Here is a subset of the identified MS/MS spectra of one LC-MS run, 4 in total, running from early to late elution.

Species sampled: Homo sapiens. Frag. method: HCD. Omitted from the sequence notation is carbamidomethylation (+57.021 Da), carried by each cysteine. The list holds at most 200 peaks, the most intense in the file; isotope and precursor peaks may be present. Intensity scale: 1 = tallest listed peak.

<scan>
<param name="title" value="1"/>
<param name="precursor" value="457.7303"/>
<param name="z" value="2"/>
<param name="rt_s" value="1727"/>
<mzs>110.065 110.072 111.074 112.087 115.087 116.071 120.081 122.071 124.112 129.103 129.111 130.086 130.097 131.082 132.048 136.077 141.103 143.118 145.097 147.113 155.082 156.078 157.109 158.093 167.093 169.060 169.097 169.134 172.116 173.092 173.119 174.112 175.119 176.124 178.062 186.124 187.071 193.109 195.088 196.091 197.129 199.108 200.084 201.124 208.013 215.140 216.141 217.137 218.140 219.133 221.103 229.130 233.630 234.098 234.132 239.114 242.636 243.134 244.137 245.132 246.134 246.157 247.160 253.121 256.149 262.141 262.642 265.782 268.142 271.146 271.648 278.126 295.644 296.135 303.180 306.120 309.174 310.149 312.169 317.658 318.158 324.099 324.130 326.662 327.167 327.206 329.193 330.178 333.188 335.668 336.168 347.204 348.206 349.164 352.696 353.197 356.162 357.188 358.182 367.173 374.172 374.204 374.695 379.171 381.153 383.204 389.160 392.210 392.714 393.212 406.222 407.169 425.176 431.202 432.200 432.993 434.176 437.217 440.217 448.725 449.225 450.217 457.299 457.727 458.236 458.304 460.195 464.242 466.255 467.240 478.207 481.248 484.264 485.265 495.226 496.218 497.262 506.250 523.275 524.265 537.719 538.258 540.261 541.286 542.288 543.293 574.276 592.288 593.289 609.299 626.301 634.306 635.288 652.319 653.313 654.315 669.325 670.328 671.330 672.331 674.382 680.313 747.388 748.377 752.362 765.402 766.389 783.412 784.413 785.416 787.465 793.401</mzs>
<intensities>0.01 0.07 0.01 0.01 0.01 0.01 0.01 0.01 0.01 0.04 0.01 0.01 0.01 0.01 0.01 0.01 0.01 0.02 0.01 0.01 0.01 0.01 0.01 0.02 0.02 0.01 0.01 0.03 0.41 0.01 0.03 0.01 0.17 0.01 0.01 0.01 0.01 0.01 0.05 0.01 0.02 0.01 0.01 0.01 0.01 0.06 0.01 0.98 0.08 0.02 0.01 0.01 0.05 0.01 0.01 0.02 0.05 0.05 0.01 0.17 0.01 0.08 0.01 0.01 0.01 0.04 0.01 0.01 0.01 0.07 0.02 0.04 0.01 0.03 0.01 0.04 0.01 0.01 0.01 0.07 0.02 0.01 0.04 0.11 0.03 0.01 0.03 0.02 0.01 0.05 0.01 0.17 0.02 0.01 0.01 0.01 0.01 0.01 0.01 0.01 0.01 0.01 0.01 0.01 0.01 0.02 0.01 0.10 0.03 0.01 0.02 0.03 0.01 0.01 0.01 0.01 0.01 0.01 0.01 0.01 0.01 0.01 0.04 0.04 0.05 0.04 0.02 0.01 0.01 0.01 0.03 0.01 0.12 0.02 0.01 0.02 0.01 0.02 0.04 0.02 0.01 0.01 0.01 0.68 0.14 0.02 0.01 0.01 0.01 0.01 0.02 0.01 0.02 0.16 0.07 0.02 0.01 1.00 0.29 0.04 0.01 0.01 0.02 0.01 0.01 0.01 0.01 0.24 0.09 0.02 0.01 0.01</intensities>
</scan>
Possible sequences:
- MLEGHTAR, 99%
Theoretical neutral mass: 913.4440 Da
Matched peaks:
175.12,y1 +R
246.16,y2 +A
347.20,y3 +T
484.26,y4 +H
242.64,y4^2
541.29,y5 +G
271.15,y5^2
670.33,y6 +E
335.67,y6^2
783.41,y7 +L
392.21,y7^2
245.13,b2 +ML
374.17,b3 +E
157.11,y1-H2O
158.09,y1-NH3
229.13,y2-NH3
329.19,y3-H2O
330.18,y3-NH3
466.26,y4-H2O
467.24,y4-NH3
233.63,y4-H2O^2
523.28,y5-H2O
262.14,y5-H2O^2
652.32,y6-H2O
326.66,y6-H2O^2
765.40,y7-H2O
766.39,y7-NH3
383.20,y7-H2O^2
356.16,b3-H2O
217.14,a2
448.73,p-H2O^2
457.73,p^2
145.10,internal-TA-CO
155.08,internal-TA-H2O
167.09,internal-GH-CO
169.06,internal-EG-H2O
173.09,internal-TA
187.07,internal-EG
195.09,internal-GH
215.14,internal-LE-CO
221.10,internal-HT-H2O
239.11,internal-HT
243.13,internal-LE
278.13,internal-GHT-H2O
296.14,internal-GHT
306.12,internal-EGH-H2O
324.13,internal-EGH
367.17,internal-GHTA
425.18,internal-EGHT
437.22,internal-LEGH
110.07,Imm-H
112.09,Imm-R-NH3
111.07,Imm-H+i
176.12,y1+i
196.09,internal-GH+i
216.14,internal-LE-CO+i
218.14,a2+i
234.13,y4-H2O^2+i
244.14,internal-LE+i
246.13,b2+i
247.16,y2+i
262.64,y5-H2O^2+i
271.65,y5^2+i
327.17,y6-H2O^2+i
336.17,y6^2+i
348.21,y3+i
392.71,y7^2+i
393.21,y7^2+2i
449.23,p-H2O^2+i
485.27,y4+i
542.29,y5+i
543.29,y5+2i
671.33,y6+i
672.33,y6+2i
784.41,y7+i
785.42,y7+2i

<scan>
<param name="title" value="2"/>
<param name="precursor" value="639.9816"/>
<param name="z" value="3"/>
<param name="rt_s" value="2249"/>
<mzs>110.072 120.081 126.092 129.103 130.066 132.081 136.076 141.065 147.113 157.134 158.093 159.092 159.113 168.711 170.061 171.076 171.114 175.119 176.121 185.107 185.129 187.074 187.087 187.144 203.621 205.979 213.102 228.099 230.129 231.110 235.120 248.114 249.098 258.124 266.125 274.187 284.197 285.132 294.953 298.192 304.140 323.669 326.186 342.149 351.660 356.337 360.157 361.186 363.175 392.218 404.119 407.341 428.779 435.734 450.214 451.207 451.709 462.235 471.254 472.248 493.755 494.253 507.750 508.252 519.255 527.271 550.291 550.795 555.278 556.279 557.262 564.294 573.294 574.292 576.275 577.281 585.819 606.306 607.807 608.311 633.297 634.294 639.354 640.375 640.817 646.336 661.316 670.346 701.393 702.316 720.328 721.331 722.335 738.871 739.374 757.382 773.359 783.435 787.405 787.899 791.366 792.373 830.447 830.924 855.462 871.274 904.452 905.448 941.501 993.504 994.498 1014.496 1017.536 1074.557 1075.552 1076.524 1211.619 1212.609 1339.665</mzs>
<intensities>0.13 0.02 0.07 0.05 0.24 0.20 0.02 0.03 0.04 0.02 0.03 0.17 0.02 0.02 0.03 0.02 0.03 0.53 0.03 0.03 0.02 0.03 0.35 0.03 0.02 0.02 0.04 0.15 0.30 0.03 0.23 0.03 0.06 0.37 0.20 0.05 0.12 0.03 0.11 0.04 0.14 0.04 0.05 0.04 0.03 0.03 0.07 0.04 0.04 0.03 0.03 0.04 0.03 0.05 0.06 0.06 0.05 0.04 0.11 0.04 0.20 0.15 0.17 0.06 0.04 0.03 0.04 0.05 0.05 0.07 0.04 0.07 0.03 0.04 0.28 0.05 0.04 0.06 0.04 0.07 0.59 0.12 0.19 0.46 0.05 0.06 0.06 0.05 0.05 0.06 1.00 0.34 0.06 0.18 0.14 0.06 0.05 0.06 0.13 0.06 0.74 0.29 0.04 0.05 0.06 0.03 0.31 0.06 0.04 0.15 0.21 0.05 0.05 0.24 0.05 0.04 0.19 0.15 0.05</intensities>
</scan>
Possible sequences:
- AWSPHQHGLLASGGGTADR, 99%
Theoretical neutral mass: 1916.9242 Da
Matched peaks:
175.12,y1 +R
361.19,y3 +AD
462.24,y4 +T
519.26,y5 +G
576.28,y6 +G
633.30,y7 +G
720.33,y8 +S
791.37,y9 +A
904.45,y10 +L
1017.54,y11 +L
1074.56,y12 +G
1211.62,y13 +H
606.31,y13^2
1339.67,y14 +Q
670.35,y14^2
738.87,y15^2 +H
787.41,y16^2 +P
258.12,b2 +AW
451.21,b8^2
1014.50,b9 +L
507.75,b9^2
564.29,b10^2 +L
158.09,y1-NH3
702.32,y8-H2O
351.66,y8-H2O^2
773.36,y9-H2O
230.13,a2
157.13,internal-LA-CO
171.11,internal-GL
185.13,internal-LA
187.07,internal-AD
235.12,internal-PH
266.13,internal-HQ
284.20,internal-GLL
450.21,internal-SPHQ
557.26,internal-PHQHG
110.07,Imm-H
159.09,Imm-W
176.12,y1+i
451.71,b8^2+i
508.25,b9^2+i
577.28,y6+i
721.33,y8+i
722.34,y8+2i
739.37,y15^2+i
792.37,y9+i
905.45,y10+i
1075.55,y12+i

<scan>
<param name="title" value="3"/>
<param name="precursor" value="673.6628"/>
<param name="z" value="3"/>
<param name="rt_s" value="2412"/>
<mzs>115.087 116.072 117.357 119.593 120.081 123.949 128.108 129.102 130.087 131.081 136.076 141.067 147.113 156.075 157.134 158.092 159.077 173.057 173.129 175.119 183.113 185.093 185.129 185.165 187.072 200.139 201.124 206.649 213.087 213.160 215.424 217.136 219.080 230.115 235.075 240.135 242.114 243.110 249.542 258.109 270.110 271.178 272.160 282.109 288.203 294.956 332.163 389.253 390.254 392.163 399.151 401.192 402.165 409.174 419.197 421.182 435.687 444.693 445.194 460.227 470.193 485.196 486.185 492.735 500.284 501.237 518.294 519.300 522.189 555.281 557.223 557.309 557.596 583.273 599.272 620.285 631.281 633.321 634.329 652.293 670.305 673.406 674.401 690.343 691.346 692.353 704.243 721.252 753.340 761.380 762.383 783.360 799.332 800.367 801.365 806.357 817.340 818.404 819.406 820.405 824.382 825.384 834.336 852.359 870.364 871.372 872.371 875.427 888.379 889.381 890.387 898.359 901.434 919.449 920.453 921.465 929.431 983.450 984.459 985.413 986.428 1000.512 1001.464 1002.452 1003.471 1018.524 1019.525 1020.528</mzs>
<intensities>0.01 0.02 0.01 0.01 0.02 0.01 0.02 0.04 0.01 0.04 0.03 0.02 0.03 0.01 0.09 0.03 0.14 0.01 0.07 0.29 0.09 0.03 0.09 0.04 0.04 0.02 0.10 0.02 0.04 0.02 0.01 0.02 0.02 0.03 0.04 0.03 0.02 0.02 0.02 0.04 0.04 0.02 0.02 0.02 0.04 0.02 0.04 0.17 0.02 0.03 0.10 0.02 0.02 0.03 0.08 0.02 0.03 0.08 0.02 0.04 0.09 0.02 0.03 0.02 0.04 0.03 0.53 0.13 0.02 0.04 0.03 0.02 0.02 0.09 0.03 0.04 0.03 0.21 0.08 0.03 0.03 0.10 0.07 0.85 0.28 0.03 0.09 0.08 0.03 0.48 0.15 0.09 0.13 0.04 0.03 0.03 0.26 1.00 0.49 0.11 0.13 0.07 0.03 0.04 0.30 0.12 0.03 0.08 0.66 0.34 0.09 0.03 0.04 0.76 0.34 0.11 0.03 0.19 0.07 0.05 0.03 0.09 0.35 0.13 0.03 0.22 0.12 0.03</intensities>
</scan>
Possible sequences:
- LAM(ox)SPDGEAIVTGAGDETLR, 99%
Theoretical neutral mass: 2017.9626 Da
Matched peaks:
175.12,y1 +R
288.20,y2 +L
389.25,y3 +T
518.29,y4 +E
633.32,y5 +D
690.34,y6 +G
761.38,y7 +A
818.40,y8 +G
919.45,y9 +T
460.23,y9^2
1018.52,y10 +V
185.13,b2 +LA
332.16,b3 +M(ox)
419.20,b4 +S
631.28,b6 +PD
817.34,b8 +GE
888.38,b9 +A
1001.46,b10 +I
158.09,y1-NH3
271.18,y2-NH3
500.28,y4-H2O
901.43,y9-H2O
1000.51,y10-H2O
753.34,b8-CH4SO
799.33,b8-H2O
824.38,b9-CH4SO
870.36,b9-H2O
983.45,b10-H2O
157.13,a2
131.08,internal-TG-CO
141.07,internal-TG-H2O
159.08,internal-TG
173.06,internal-DG
173.13,internal-VT-CO
183.11,internal-VT-H2O
185.09,internal-SP
185.17,internal-IV-CO
187.07,internal-GE
201.12,internal-VT
213.09,internal-PD
213.16,internal-IV
219.08,internal-AM(ox)
230.12,internal-TGA
235.08,internal-M(ox)S
258.11,internal-GEA
270.11,internal-PDG
399.15,internal-PDGE
470.19,internal-PDGEA
583.27,internal-PDGEAI
390.25,y3+i
519.30,y4+i
634.33,y5+i
691.35,y6+i
692.35,y6+2i
762.38,y7+i
819.41,y8+i
820.41,y8+2i
825.38,b9-CH4SO+i
871.37,b9-H2O+i
872.37,b9-H2O+2i
889.38,b9+i
890.39,b9+2i
920.45,y9+i
984.46,b10-H2O+i
1019.53,y10+i
1020.53,y10+2i

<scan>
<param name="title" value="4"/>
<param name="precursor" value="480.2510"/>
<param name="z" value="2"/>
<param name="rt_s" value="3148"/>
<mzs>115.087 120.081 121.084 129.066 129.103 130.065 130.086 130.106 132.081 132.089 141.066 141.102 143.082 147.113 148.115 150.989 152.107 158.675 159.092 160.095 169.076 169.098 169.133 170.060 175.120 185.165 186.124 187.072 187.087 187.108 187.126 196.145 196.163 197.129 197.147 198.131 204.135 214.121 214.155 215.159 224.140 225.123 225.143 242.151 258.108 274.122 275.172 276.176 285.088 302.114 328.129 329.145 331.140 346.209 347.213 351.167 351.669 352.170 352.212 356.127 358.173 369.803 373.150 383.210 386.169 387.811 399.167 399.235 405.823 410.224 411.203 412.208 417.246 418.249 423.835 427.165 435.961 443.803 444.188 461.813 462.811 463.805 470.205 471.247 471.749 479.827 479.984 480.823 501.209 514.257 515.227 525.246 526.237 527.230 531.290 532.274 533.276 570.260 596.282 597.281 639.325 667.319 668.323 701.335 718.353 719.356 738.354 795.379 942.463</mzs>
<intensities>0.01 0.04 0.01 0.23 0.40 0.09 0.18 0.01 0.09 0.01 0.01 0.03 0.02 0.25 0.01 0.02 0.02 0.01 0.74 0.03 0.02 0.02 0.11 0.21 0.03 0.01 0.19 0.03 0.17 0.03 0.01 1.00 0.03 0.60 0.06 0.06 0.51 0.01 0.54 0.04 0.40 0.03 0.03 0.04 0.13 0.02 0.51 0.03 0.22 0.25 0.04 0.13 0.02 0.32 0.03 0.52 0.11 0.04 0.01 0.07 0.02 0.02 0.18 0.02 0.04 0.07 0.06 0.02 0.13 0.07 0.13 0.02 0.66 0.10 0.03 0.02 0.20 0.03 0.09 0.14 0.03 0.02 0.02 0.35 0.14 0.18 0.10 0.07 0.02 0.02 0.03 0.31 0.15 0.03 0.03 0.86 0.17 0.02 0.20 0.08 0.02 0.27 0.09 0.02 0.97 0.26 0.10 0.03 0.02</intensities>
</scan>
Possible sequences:
- QIWDAAAGK, 99%
Theoretical neutral mass: 958.4872 Da
Matched peaks:
147.11,y1 +K
204.14,y2 +G
275.17,y3 +A
346.21,y4 +A
417.25,y5 +A
532.27,y6 +D
718.35,y7 +W
242.15,b2 +QI
129.10,y1-H2O
130.09,y1-NH3
186.12,y2-H2O
187.11,y2-NH3
351.17,y7-NH3^2
224.14,b2-H2O
225.12,b2-NH3
410.22,b3-H2O
411.20,b3-NH3
525.25,b4-H2O
596.28,b5-H2O
667.32,b6-H2O
738.35,b7-H2O
795.38,b8-H2O
214.16,a2
471.25,p-H2O^2
115.09,internal-AA-CO
129.07,internal-AG
143.08,internal-AA
187.07,internal-DA
214.12,internal-AAA
258.11,internal-DAA
302.11,internal-WD
329.15,internal-DAAA
373.15,internal-WDA
444.19,internal-WDAA
159.09,Imm-W
130.11,y1-H2O+i
148.12,y1+i
160.10,Imm-W+i
215.16,a2+i
225.14,b2-H2O+i
276.18,y3+i
347.21,y4+i
351.67,y7-NH3^2+i
352.17,y7-NH3^2+2i
412.21,b3-NH3+i
418.25,y5+i
471.75,p-H2O^2+i
533.28,y6+i
597.28,b5-H2O+i
668.32,b6-H2O+i
719.36,y7+i